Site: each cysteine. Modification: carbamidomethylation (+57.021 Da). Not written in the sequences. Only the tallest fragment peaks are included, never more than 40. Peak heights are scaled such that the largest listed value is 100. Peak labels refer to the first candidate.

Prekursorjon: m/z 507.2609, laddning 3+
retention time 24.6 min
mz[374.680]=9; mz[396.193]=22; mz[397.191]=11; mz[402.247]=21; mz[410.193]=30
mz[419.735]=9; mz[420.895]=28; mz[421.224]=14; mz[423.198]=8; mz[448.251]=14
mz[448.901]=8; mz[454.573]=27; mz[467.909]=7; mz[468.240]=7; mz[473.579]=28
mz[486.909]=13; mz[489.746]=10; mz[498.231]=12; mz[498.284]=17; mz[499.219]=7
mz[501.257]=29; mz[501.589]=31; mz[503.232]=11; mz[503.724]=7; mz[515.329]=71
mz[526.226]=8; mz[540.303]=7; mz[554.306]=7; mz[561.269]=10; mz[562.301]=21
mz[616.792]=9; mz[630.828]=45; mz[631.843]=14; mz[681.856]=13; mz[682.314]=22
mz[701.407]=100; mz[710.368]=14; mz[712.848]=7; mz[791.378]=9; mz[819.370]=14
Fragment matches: y3 +NLR (402.247), y4 +L (515.329), y5 +W (701.407), y6++ +H (419.735), y7++ +G (448.251), y9++ +EV (562.301), y10++ +H (630.828), y11+++ +T (454.573), y12+++ +G (473.579), b4 (397.191), b5 +E (526.226), b7 +VG (682.314), b8 +H (819.370), b8++ (410.193), b9++ +W (503.232), b11++ +LN (616.792), a5 (498.231), a8 (791.378), precursor-H2O+++ (501.257), precursor-NH3+++ (501.589), HEVG internal (423.198)
Peptide: TGTHEVGHWLNLR
Confidence: 99%
Calculated monoisotopic mass: 1518.7692 Da; Mass error: -5.4 ppm

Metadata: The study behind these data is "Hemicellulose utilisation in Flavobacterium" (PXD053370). This one is from Flavobacterium sp. F52. Sample details: strain: DSM2064 (UW101); material: whole cells; medium: minimal A medium with xyloglucan. Protease: trypsin. Measured on Orbitrap Fusion.